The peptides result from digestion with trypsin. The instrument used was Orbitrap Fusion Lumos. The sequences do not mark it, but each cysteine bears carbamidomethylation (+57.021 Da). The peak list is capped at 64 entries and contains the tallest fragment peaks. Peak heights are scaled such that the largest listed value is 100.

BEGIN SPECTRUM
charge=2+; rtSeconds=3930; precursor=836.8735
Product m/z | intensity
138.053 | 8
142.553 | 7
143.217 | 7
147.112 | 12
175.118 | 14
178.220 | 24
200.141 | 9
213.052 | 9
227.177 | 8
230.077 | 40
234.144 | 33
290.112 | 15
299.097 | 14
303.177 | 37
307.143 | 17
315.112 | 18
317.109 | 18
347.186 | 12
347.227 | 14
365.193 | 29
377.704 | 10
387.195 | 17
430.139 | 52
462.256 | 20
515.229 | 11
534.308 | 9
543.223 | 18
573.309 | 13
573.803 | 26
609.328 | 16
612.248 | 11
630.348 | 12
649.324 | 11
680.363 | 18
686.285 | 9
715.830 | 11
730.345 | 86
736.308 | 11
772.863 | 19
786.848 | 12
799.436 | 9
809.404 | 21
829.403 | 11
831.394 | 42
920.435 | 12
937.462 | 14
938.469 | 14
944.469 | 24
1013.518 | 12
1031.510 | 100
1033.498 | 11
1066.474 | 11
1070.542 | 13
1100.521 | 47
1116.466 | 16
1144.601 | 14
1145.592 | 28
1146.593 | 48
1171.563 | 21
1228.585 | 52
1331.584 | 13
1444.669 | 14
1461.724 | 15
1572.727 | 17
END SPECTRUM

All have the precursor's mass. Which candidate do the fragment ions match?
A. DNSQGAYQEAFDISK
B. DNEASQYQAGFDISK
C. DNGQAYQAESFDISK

A

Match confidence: 99%
Peaks accounted for:
* 1228.585 = y11
* 1100.521 = y9
* 230.077 = b2
* 234.144 = y2
* 1171.563 = y10
* 809.404 = y7
* 462.256 = y4
* 317.109 = b3
* 680.363 = y6
* 609.328 = y5
* 299.097 = b3-18
* 938.469 = y8 isotope
* 347.227 = y3
* 937.462 = y8
* 147.112 = y1
* 920.435 = y8-17
* 213.052 = b2-17